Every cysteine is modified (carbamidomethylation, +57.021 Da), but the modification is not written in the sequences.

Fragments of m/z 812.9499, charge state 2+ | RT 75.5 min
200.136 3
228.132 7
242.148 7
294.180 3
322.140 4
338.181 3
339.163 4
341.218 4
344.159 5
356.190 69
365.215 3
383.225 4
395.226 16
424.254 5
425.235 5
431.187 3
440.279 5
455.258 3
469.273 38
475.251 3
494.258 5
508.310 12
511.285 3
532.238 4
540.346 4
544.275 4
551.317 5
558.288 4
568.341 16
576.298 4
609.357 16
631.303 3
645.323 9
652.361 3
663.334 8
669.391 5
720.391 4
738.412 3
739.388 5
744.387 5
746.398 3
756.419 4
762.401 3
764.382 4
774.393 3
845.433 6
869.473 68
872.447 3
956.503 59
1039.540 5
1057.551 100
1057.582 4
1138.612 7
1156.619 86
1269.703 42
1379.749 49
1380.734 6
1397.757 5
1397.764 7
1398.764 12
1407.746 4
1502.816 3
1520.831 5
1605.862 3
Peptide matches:
#1 NIQIVTSPYTITFK | almost certain
Formula: C76H121N17O22
Theoretical neutral mass: 1623.8872 Da
Error: -1.2 ppm
Backbone bonds with an ion: 10 of 13
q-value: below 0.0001
Observed mass: 1623.885 Da
Order not shown by the fragments: N1-I2, P8-Y9, F13-K14
What each peak is:
a_2+ 200.14
b_2+ 228.13
int(IQ) 242.15
y_2+ 294.18
b_3-H2O+ 338.18
b_3-NH3+ 339.16
int(QIV) 341.22
b_3+ 356.19
y_3+ 395.23
b_4+ 469.27
int(PYTI) 475.25
y_4+ 508.31
a_5+ 540.35
b_5-NH3+ 551.32
b_5+ 568.34
int(PYTIT) 576.30
y_5+ 609.36
b_6-NH3+ 652.36
b_6+ 669.39
b_7-H2O+ 738.41
b_7-NH3+ 739.39
b_7+ 756.42
y_7+ 869.47
y_8+ 956.50
y_9-H2O+ 1039.54
y_9+ 1057.55
y_10-H2O+ 1138.61
y_10+ 1156.62
y_11+ 1269.70
y_12-H2O+ 1379.75
y_12-NH3+ 1380.73
y_12+ 1397.76

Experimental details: Cleavage enzyme: trypsin. Instrument for these spectra: timsTOF Pro.